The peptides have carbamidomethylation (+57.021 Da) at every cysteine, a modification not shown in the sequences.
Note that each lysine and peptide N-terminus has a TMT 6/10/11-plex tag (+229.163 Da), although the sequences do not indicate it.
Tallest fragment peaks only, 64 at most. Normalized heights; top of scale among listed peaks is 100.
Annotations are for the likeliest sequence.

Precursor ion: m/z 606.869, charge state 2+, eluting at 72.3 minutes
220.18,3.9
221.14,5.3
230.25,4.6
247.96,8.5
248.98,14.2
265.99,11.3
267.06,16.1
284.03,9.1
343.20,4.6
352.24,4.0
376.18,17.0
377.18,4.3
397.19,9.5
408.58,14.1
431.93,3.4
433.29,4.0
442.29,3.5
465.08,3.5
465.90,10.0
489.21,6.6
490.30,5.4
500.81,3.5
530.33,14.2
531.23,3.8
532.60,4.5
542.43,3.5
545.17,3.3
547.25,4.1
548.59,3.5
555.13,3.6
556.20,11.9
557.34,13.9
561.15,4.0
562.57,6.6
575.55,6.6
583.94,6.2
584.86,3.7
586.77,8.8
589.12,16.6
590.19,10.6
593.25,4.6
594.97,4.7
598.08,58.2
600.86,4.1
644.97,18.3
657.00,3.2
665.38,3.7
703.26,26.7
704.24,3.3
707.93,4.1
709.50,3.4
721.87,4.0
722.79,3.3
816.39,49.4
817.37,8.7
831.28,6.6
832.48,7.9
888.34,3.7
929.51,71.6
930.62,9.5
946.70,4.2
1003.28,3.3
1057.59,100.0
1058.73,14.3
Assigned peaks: 284.03 y2 +QH; 397.19 y3 +L; 343.20 b1 +I; 442.29 b2 +V; 556.20 b3 +N; 703.26 b4 +F; 816.39 b5 +L; 929.51 b6 +L; 1057.59 b7 +Q; 265.99 y2-H2O; 267.06 y2-NH3; 598.08 p-H2O++; 704.24 b4 isotope; 817.37 b5 isotope; 930.62 b6 isotope; 1058.73 b7 isotope
First choice: IVNFLLQH
Confidence: 0.99
Close rivals: none close
Mods: only the fixed ones
Intensity explained: 57%
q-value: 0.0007
Protein: Ankyrin-3 (ANK3, Q12955)
Location: 745-752
Species: Homo sapiens
Termini: one end was not made by the enzyme
Residues whose order the peaks leave open: none

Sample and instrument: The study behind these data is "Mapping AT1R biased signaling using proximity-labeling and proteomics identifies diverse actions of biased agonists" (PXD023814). Species: Homo sapiens. Conditions of this sample: material: cells (streptavidin-enriched proximity-labeled proteins); genotype: doxycycline-inducible AT1R-APEX overexpression; extract: biotin-streptavidin enrichment; method: TMT multiplexed labeling, Orbitrap. The protein sample was treated with trypsin for digestion. Fragmentation technique: CID. Fragment masses are of low resolution, good to about 0.5 m/z.